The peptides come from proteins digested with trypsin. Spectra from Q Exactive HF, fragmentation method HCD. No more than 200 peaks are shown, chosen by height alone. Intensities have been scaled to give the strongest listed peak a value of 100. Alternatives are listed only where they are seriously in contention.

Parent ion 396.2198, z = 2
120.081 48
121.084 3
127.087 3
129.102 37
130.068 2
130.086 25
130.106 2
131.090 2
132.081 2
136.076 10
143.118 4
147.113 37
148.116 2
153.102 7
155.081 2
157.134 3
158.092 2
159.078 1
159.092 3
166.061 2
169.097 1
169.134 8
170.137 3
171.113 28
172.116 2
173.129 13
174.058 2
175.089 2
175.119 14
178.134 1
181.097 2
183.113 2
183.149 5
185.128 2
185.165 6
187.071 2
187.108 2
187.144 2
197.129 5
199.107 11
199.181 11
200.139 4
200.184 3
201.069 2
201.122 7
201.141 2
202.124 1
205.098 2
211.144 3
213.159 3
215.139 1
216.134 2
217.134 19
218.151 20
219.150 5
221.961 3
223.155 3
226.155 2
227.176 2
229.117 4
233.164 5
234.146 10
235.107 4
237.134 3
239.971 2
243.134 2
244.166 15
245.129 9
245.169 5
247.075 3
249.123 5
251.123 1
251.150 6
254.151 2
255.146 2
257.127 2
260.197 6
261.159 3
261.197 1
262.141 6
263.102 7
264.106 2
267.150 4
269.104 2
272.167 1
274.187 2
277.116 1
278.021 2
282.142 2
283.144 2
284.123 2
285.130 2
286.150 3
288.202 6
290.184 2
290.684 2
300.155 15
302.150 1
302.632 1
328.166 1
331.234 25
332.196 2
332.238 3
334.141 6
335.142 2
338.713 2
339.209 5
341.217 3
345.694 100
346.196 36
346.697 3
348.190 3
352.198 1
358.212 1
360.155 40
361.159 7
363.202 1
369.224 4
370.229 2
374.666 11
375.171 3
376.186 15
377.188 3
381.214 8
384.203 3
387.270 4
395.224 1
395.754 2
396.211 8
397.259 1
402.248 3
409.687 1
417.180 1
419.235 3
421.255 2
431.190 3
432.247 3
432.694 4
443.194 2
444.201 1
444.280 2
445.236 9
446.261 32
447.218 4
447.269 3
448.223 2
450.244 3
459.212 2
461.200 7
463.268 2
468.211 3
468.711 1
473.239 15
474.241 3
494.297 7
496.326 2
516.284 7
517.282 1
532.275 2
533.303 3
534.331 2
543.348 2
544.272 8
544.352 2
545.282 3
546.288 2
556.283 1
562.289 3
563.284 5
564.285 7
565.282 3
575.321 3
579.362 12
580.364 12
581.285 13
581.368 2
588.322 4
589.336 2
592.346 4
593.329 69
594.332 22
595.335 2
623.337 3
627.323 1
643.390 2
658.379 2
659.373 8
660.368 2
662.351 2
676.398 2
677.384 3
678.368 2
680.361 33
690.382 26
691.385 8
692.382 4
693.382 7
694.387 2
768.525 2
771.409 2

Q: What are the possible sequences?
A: TPFDLAK - very strong

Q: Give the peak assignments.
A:
- Imm-F, 120.081
- Imm-F isotope, 121.084
- y1-H2O, 129.102
- y1-NH3, 130.086
- y1-H2O isotope, 130.106
- y1-NH3 isotope, 131.090
- y1, 147.113
- y1 isotope, 148.116
- int(LA-CO), 157.134
- a2, 171.113
- a2 isotope, 172.116
- b2-H2O, 181.097
- int(LA), 185.128
- b2, 199.107
- y2-H2O, 200.139
- y2-NH3, 201.122
- y2-NH3 isotope, 202.124
- int(PF-CO), 217.134
- y2, 218.151
- int(DL), 229.117
- int(FD-CO), 235.107
- int(PF), 245.129
- int(FD), 263.102
- int(FD) isotope, 264.106
- int(DLA), 300.155
- b3-H2O, 328.166
- y3, 331.234
- y3 isotope, 332.238
- y6^2, 345.694
- y6^2 isotope, 346.196
- y6^2 2nd isotope, 346.697
- int(PFD), 360.155
- int(PFD) isotope, 361.159
- int(FDL), 376.186
- int(FDL) isotope, 377.188
- b4-H2O, 443.194
- y4, 446.261
- b4, 461.200
- int(PFDL), 473.239
- int(PFDL) isotope, 474.241
- int(PFDLA), 544.272
- y5-H2O, 575.321
- y5, 593.329
- y5 isotope, 594.332
- y5 2nd isotope, 595.335
- y6, 690.382
- y6 isotope, 691.385
- y6 2nd isotope, 692.382

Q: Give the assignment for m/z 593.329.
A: m/z 593.329 is y5: the last 5 residues (FDLAK), charge 1+.

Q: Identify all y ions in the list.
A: y1, y2, y3, y4, y5 and y6.